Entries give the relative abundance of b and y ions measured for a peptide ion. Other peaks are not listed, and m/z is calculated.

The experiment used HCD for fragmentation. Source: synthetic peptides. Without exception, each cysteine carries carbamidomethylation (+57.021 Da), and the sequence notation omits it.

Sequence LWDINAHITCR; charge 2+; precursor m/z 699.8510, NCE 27
300.171 (35) b2
335.150 (7) y2
343.674 (5) y5++
415.198 (99) b3
436.197 (46) y3
492.756 (40) y8++
549.281 (35) y4
550.269 (66) y9++
642.325 (5) b5
643.309 (74) y10++
686.340 (59) y5
713.362 (12) b6
757.377 (38) y6
850.421 (18) b7
871.420 (93) y7
963.505 (19) b8
1099.531 (100) y9

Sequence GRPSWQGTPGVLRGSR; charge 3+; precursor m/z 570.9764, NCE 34
175.119 (40) y1
214.130 (22) b2
319.172 (9) y3
356.680 (6) b6++
398.215 (5) b4
421.254 (16) y8++
500.288 (28) y10++
562.286 (13) b11++
564.318 (16) y11++
584.294 (10) b5
618.828 (5) b12++
657.357 (14) y12++
700.873 (15) y13++
712.353 (10) b6
725.389 (6) b14++
749.400 (100) y14++
769.374 (15) b7
841.500 (8) y8
870.422 (13) b8
1236.648 (5) b12

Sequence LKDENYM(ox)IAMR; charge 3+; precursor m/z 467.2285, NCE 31
175.119 (25) y1
242.186 (6) b2
245.644 (1) y4++
306.159 (18) y2
319.162 (3) y5++
357.213 (4) b3
377.197 (76) y3
382.185 (1) b6++
400.693 (3) y6++
486.256 (4) b4
490.281 (100) y4
600.299 (12) b5
637.316 (18) y5
643.797 (3) y10++
763.362 (18) b6
800.379 (1) y6
910.398 (5) b7
1094.519 (4) b9

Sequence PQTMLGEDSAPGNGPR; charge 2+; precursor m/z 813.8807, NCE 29
175.119 (1) y1
226.119 (53) b2
272.172 (2) y2
327.166 (38) b3
329.193 (5) y3
443.236 (2) y4
458.207 (23) b4
500.258 (2) y5
571.291 (14) b5
585.281 (1) y12++
597.310 (44) y6
628.312 (2) b6
668.347 (10) y7
701.325 (1) y14++
755.379 (28) y8
757.355 (6) b7
765.354 (4) y15++
870.406 (24) y9
872.382 (5) b8
959.414 (1) b9
999.449 (15) y10
1030.451 (3) b10
1056.470 (100) y11
1169.555 (45) y12
1300.595 (23) y13
1401.643 (52) y14
1529.701 (2) y15

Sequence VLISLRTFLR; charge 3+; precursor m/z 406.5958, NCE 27
175.119 (3) y1
213.160 (6) b2
288.203 (1) y2
326.244 (1) b3
346.714 (1) y5++
403.256 (1) y6++
435.271 (1) y3
446.772 (16) y7++
503.314 (100) y8++
536.319 (1) y4
559.856 (49) y9++
892.536 (1) y7

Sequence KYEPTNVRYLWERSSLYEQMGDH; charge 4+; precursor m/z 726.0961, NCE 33
156.077 (100) y1
271.104 (14) y2
292.166 (5) b2
294.116 (1) y5++
328.125 (17) y3
421.208 (7) b3
459.166 (10) y4
587.224 (2) y5
661.793 (2) y11++
675.018 (1) b16+++
716.267 (3) y6
725.878 (4) b11++
729.372 (1) b17+++
733.352 (1) b6
772.387 (1) b18+++
795.374 (1) y19+++
815.073 (2) b19+++
819.354 (1) y13++
827.725 (31) y20+++
870.740 (23) y21+++
879.330 (2) y7
916.103 (2) b22+++
925.094 (28) y22+++
1012.023 (5) b16++
1142.034 (1) y18++
1158.076 (4) b18++
1192.558 (1) y19++
1241.084 (2) y20++

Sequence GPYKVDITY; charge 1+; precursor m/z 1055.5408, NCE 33
155.081 (48) b2
283.129 (3) y2
318.145 (68) b3
446.240 (56) b4
511.240 (1) y4
545.308 (100) b5
660.335 (72) b6
738.403 (17) y6
773.419 (73) b7
874.467 (26) b8
901.467 (2) y7

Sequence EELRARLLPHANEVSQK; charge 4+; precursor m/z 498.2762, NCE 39
147.113 (100) y1
259.092 (5) b2
275.171 (6) y2
327.866 (2) b8+++
362.203 (24) y3
378.212 (17) b6++
405.903 (20) b10+++
429.582 (7) b11+++
434.754 (9) b7++
461.272 (12) y4
467.597 (42) b12+++
491.296 (60) b8++
510.611 (29) b13+++
539.822 (56) b9++
590.314 (7) y5
608.352 (35) b10++
643.870 (9) b11++
700.891 (14) b12++
765.413 (20) b13++

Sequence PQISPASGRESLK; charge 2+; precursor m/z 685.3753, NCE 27
147.113 (10) y1
226.119 (81) b2
339.203 (39) b3
347.229 (11) y3
426.235 (32) b4
523.287 (9) b5
612.323 (10) b12++
636.849 (22) y12++
944.516 (100) y9
1031.548 (68) y10
1144.632 (62) y11

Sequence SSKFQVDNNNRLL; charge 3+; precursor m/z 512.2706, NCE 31
132.102 (40) y1
175.071 (24) b2
245.186 (10) y2
289.650 (23) b5++
303.166 (16) b3
315.190 (4) y5++
339.184 (5) b6++
372.212 (6) y6++
396.698 (13) b7++
401.287 (23) y3
450.235 (20) b4
453.719 (4) b8++
510.741 (6) b9++
515.330 (75) y4
578.293 (100) b5
629.373 (67) y5
645.813 (29) b11++
677.362 (25) b6
680.870 (21) y11++
702.355 (8) b12++
724.386 (12) y12++
743.416 (87) y6
792.389 (18) b7
858.443 (65) y7
906.432 (5) b8
957.511 (9) y8

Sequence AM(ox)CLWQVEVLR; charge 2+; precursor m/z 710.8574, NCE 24
175.119 (12) y1
219.080 (33) b2
288.203 (17) y2
379.110 (34) b3
387.271 (17) y3
492.194 (31) b4
516.314 (34) y4
601.821 (20) y9++
615.382 (31) y5
675.339 (15) y10++
678.274 (23) b5
743.441 (55) y6
806.332 (10) b6
905.401 (14) b7
929.520 (100) y7
1034.443 (5) b8
1042.604 (27) y8
1133.512 (5) b9
1202.635 (68) y9
1246.596 (3) b10

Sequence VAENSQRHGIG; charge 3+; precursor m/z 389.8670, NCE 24
171.113 (8) b2
189.123 (1) y2
246.145 (1) y3
300.155 (1) b3
334.185 (1) y6++
377.701 (2) y7++
383.204 (2) y4
434.723 (10) y8++
461.728 (3) b8++
490.239 (15) b9++
499.244 (34) y9++
534.763 (100) y10++
539.305 (2) y5
667.363 (1) y6
754.395 (3) y7
785.390 (1) b7
868.438 (3) y8

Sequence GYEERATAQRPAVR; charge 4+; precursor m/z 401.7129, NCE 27
175.119 (2) y1
221.092 (3) b2
221.642 (1) y4++
299.693 (1) y5++
363.722 (1) y6++
375.892 (3) y10+++
399.241 (2) y7++
418.906 (18) y11+++
442.277 (3) y4
444.221 (1) b12+++
449.764 (2) y8++
461.920 (100) y12+++
485.283 (3) y9++
516.274 (5) y13+++
581.784 (1) b10++
692.376 (1) y12++